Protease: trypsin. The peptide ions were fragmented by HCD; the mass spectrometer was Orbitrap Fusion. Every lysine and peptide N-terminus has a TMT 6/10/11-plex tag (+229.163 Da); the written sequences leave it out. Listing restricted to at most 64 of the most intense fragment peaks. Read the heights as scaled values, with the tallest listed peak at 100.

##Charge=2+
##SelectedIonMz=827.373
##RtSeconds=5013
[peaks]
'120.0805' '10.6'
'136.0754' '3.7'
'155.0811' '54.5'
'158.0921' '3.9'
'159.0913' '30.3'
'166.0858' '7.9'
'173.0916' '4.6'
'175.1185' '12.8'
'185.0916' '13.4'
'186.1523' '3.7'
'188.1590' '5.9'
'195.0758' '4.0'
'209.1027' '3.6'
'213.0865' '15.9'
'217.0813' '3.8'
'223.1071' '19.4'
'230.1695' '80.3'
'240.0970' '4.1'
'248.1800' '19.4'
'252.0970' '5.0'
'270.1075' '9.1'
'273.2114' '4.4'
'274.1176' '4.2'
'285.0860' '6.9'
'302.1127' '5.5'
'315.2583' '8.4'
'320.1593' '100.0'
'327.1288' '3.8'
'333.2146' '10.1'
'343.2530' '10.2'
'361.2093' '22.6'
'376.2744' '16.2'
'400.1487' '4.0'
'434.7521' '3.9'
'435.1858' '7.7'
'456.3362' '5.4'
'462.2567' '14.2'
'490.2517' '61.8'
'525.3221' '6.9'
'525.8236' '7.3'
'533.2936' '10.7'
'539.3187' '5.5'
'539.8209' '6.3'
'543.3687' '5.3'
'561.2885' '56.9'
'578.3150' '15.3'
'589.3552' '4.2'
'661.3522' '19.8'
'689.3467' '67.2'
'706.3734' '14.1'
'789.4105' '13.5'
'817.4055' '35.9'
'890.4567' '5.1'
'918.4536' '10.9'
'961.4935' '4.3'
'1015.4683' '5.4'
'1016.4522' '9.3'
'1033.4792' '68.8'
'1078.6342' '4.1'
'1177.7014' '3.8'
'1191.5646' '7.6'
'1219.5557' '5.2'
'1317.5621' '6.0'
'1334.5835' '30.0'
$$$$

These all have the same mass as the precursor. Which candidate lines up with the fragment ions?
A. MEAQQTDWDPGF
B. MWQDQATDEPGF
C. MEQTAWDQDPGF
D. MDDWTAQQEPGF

A

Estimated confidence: secure
Peak labels:
120.0805,Imm-F
155.0811,int PG
159.0913,Imm-W
166.0858,y1
185.0916,int DP-CO
213.0865,int DP
217.0813,int TD
223.1071,y2
230.1695,intact tag
270.1075,int DPG
274.1176,int DW-CO
302.1127,int DW
320.1593,y3
333.2146,a1
361.2093,b1
435.1858,y4
462.2567,a2
490.2517,b2
533.2936,a3
561.2885,b3
661.3522,a4
689.3467,b4
789.4105,a5
817.4055,b5
890.4567,a6
918.4536,b6
1015.4683,b7-H2O
1016.4522,b7-NH3
1033.4792,b7
1191.5646,a8
1219.5557,b8
1317.5621,b9-NH3
1334.5835,b9